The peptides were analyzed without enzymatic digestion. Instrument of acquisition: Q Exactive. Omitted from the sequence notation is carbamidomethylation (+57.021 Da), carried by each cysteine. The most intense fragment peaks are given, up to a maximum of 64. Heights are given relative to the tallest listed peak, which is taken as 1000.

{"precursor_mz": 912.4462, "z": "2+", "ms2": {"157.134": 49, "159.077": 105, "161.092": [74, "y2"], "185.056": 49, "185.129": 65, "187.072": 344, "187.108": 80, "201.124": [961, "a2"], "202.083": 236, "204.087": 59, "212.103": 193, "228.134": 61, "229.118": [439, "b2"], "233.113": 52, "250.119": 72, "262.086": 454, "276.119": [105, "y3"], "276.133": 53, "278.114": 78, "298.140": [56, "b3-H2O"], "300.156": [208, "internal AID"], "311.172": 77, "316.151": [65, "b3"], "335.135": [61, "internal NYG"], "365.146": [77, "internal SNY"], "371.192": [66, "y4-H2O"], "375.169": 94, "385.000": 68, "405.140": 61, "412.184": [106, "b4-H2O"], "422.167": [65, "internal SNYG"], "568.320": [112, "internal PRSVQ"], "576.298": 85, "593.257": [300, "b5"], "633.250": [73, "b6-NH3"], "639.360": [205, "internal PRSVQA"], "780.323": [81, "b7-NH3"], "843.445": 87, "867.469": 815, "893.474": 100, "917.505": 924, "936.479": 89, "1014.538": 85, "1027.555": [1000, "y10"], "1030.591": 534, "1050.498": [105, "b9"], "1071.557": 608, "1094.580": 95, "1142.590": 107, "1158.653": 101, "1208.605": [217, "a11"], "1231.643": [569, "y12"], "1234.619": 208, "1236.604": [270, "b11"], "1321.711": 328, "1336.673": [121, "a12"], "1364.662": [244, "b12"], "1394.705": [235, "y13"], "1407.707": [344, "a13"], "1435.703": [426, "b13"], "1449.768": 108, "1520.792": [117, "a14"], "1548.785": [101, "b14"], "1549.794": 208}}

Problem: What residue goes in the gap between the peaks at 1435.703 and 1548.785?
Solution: The step is 113.082; leucine or isoleucine (L/I) has residue mass 113.084 and matches it.

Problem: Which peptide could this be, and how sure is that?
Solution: {"DISNYGFPRSVQAIDAA": 0.90}

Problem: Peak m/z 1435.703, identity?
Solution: That peak, m/z 1435.703, is b13: the first 13 residues (DISNYGFPRSVQA), charge 1+.

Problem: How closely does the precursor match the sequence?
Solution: m/z calculated: 912.4498. Resulting error: -3.9 ppm.

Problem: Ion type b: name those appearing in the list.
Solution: b2, b3, b5, b9, b11, b12, b13 and b14.

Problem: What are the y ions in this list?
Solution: y2, y3, y10, y12 and y13.